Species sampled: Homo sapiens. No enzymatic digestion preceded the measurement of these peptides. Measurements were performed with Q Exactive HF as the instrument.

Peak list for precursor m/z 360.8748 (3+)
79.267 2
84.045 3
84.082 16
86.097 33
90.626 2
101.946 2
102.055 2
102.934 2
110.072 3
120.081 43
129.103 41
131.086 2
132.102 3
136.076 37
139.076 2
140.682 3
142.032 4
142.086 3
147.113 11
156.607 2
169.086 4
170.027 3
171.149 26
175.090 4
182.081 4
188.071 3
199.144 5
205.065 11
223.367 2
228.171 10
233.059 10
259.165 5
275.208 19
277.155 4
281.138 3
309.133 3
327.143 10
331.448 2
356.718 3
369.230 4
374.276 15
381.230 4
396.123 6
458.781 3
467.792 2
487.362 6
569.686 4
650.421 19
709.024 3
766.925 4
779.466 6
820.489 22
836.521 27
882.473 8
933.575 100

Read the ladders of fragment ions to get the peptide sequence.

In neutral form, the 3+ precursor at m/z 360.8748 has a mass of 1079.603 Da.

y series from the C-terminal end, starting value H2O + H+ (19.018):
y1 147.113: +128.095 = K
y2 275.208: +128.095 = K
y3 374.276: +99.068 = V
y4 487.362: +113.086 = L/I
y5 650.421: +163.059 = Y
y6 779.466: +129.045 = E
y7 882.473: +103.007 = C
The last y ion falls 198.14 short of MH+, which corresponds to perhaps V + V

From these steps alone: [198.14]CEYLVKK. L is written for L/I.

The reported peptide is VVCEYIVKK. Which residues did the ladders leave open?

198.14 Da is VV, whose residues add up to 198.137.
Whole peptide: calculated 1079.605 Da, measured 1079.603.

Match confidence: 99%
Annotated peaks: y1 at 147.113, y2 at 275.208, y3 at 374.276, y4 at 487.362, y5 at 650.421, y6 at 779.466, y7 at 882.473, b2 at 199.144, y1-H2O at 129.103, y6-H2O++ at 381.230, a2 at 171.149, internal CEY at 396.123, Imm-E-H2O at 84.045, Imm-K-NH3 at 84.082, Imm-L/I at 86.097, Imm-E at 102.055, Imm-Y at 136.076